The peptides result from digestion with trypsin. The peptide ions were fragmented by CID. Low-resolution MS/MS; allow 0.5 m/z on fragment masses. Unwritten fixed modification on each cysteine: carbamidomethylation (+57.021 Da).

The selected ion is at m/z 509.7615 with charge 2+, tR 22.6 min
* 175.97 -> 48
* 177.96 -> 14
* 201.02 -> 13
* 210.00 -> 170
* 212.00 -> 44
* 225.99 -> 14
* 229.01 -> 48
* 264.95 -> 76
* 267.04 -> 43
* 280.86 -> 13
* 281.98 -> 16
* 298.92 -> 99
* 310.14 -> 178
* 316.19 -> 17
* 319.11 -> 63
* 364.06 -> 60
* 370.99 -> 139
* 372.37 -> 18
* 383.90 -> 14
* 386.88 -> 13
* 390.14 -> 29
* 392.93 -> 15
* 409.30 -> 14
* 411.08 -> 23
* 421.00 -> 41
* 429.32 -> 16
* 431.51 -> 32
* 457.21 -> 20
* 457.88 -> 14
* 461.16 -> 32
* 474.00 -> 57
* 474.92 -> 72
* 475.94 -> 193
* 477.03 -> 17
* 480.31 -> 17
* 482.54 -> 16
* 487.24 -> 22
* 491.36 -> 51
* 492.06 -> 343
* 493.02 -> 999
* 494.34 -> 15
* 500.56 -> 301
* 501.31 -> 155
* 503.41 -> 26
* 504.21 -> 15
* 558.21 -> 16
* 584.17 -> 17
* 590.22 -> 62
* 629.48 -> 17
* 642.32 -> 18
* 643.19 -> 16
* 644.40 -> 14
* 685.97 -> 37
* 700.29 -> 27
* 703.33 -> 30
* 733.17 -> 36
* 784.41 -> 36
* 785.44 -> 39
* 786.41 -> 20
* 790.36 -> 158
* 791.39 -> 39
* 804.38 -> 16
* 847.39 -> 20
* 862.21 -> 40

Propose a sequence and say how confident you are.
VESIEAAGSR
Probability: 0.99

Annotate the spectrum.
- 229.01: b(2)
- 319.11: y(3)
- 390.14: y(4)
- 411.08: b(4)-H2O
- 461.16: y(5)
- 500.56: parent-H2O++
- 590.22: y(6)
- 700.29: b(7)
- 703.33: y(7)
- 790.36: y(8)
- 791.39: y(8) isotope

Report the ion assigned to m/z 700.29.
m/z 700.29 = b(7); the first 7 residues (VESIEAA), charge 1+.

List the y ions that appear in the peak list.
y3, y4, y5, y6, y7 and y8.

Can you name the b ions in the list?
b2 and b7.

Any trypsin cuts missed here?
It has none.